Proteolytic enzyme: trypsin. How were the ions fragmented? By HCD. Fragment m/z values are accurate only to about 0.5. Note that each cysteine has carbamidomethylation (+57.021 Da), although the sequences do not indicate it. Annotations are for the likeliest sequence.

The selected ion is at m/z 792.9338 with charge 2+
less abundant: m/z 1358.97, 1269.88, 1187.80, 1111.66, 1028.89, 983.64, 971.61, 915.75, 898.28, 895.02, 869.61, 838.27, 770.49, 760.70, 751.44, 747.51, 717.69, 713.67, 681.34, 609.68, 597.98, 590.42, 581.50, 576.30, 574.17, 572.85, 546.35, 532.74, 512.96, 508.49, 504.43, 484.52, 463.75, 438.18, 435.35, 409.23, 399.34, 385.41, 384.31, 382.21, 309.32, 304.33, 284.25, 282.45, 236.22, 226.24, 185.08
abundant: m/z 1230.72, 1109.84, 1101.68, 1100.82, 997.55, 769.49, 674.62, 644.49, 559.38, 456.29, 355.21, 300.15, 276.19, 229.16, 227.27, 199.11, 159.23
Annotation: 276.19 y2, 504.43 y4, 674.62 y6, 1101.68 y10, 1230.72 y11, 227.27 b2, 284.25 b3, 355.21 b4, 199.11 a2
What it could be:
* LIGAEGEQIGIIDTR (99%)
Modified residues: none
Chemical formula: C68H117N19O24
Precursor error: +0.7 ppm
Matched intensity: 25%
Protein match: Translation initiation factor IF-3 (infC, Q9RSN7)
Taxon: Deinococcus radiodurans
Measured neutral mass: 1583.853 Da